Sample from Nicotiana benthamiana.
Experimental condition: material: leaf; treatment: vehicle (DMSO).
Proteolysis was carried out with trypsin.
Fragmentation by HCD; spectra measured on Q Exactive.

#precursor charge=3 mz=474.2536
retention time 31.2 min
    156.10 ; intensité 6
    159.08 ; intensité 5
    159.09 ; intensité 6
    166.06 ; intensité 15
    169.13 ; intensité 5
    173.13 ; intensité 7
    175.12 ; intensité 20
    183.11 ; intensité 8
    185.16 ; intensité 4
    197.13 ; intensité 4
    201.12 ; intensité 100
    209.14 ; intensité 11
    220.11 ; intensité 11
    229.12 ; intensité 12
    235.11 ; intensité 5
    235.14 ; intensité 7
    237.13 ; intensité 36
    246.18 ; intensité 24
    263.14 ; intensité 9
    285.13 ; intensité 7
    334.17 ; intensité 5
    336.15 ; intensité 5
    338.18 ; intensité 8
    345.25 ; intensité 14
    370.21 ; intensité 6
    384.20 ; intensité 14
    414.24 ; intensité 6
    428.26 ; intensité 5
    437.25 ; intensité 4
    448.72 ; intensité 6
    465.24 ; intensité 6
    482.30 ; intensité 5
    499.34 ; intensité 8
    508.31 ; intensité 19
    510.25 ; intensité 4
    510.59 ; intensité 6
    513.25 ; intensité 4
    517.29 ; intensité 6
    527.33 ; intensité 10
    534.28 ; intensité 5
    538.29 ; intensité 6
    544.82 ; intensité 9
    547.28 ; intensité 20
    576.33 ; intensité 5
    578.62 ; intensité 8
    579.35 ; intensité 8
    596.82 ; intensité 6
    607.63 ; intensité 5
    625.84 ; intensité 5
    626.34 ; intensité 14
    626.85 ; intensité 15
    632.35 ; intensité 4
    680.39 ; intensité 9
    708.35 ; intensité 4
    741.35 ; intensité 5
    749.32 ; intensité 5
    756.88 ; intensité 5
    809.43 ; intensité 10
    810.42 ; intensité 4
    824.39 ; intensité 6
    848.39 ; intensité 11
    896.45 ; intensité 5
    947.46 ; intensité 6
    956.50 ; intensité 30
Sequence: DLVHFETAYVVK
Conf.: secure
Lower-ranked matches: none found
Modifications: none
Theoretical neutral mass: 1419.7398 Da
Cleavages seen: 9 of 11
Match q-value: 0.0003
Precursor neutral mass: 1419.739 Da
Residues whose order the peaks leave open: D1-L2, V11-K12
Ion assignments:
246.18	y2
345.25	y3
173.13	y3^2+
508.31	y4
579.35	y5
680.39	y6
809.43	y7
956.50	y8
547.28	y9^2+
596.82	y10^2+
229.12	b2
465.24	b4
741.35	b6
824.39	b7-H2O
201.12	a2
209.14	VH-CO internal
235.11	AY internal
235.14	YV-CO internal
237.13	VH internal
263.14	YV internal
285.13	HF internal
334.17	AYV internal
336.15	TAY internal
384.20	VHF internal